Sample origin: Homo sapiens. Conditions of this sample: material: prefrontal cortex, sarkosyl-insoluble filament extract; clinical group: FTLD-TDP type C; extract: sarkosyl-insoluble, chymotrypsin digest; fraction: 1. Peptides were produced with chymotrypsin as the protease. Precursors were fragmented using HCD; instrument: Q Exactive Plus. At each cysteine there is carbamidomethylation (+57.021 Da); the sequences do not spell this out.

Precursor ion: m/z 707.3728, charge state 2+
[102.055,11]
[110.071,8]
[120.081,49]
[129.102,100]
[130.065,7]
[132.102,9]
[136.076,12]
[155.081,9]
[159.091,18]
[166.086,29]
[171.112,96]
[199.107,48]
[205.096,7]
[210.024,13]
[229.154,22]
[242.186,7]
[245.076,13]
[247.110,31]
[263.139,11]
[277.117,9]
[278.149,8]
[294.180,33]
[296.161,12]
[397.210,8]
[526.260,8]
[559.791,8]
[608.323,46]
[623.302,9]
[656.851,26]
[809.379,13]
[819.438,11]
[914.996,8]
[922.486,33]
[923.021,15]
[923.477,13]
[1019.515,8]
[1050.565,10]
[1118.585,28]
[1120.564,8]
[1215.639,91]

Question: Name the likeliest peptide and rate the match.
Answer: TPPPTTPEWIKF
How sure: 0.99

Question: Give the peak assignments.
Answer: 102.055 is imm(E); 120.081 is imm(F); 159.091 is imm(W); 166.086 is y1; 171.112 is a2; 199.107 is b2; 242.186 is IK internal; 278.149 is b3-H2O; 294.180 is y2; 296.161 is b3; 397.210 is PPTT internal; 559.791 is y9²⁺; 608.323 is y10²⁺; 623.302 is PPTTPE internal; 656.851 is y11²⁺; 819.438 is y6; 1118.585 is y9; 1120.564 is b10; 1215.639 is y10

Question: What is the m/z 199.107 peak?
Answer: At m/z 199.107: b2, corresponding to the first 2 residues (TP), charge 1+.

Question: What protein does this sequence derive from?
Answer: Sodium/potassium-transporting ATPase subunit alpha-1 (ATP1A1, P05023), residues 81 to 92.

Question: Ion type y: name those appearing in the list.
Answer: y1, y2, y6, y9, y10 and y11.